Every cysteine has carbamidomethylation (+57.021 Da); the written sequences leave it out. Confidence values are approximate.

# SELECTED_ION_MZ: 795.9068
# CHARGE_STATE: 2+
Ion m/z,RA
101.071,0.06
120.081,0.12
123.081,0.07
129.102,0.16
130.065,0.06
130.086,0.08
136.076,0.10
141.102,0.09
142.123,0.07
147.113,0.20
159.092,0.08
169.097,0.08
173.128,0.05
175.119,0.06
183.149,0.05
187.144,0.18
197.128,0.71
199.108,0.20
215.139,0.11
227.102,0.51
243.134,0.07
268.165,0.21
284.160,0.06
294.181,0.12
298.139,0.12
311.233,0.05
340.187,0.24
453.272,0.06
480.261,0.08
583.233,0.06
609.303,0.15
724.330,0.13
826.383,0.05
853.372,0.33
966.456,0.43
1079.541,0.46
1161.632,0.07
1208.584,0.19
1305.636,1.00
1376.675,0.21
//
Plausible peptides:
* ITAPEILEDEWFK	firm
Mass error: +0.8 ppm; Intensity explained: 89%; Bond coverage: 11 of 12; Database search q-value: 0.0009; Residues whose order the peaks leave open: I1-T2
Labelled peaks: [(120.081, "Imm-F"), (129.102, "y1-H2O"), (130.086, "y1-NH3"), (141.102, "int(AP-CO)"), (147.113, "y1"), (159.092, "Imm-W"), (169.097, "int(AP)"), (187.144, "a2"), (197.128, "b2-H2O"), (199.108, "int(PE-CO)"), (215.139, "b2"), (227.102, "int(PE)"), (243.134, "int(EI)"), (268.165, "b3-H2O"), (294.181, "y2"), (298.139, "int(APE)"), (340.187, "int(PEI)"), (453.272, "int(PEIL)"), (480.261, "y3"), (609.303, "y4"), (724.330, "y5"), (853.372, "y6"), (966.456, "y7"), (1079.541, "y8"), (1208.584, "y9"), (1305.636, "y10"), (1376.675, "y11")]

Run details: The sample analysed here came from Nicotiana benthamiana. The study isolates plant Cajal bodies from Nicotiana benthamiana leaves by fluorescence-activated nuclei and particle sorting of coilin-GFP-labelled particles and profiles them by label-free proteomics against nuclear input and negative-control samples. TurboID proximity labelling with Cajal body proteins as baits, against free TurboID, complements the isolated proteome. The deposited runs are search-engine peak list partitions, each pooling spectra from all samples of one experiment. Recorded for this sample: material: leaf; extract: streptavidin-enriched biotinylated proteins; treatment: biotin labelling; method: Q Exactive HF, top7; pooled peak list. The digesting enzyme was trypsin. These are deconvoluted peaks, so an ion of higher charge, the precursor included, can appear at its 1+ m/z.